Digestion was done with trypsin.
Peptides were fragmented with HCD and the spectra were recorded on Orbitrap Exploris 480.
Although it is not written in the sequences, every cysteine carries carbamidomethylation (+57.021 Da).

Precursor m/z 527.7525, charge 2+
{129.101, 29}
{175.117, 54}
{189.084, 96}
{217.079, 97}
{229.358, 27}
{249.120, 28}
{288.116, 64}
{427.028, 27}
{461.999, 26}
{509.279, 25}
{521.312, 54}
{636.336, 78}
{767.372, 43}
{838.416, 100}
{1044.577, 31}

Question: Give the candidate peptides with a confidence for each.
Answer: SEAMDAFKR
How sure: 0.99

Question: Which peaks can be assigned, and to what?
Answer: 175.117 y1; 189.084 a2; 217.079 b2; 288.116 b3; 521.312 y4; 636.336 y5; 767.372 y6; 838.416 y7

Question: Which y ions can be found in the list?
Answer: y1, y4, y5, y6 and y7.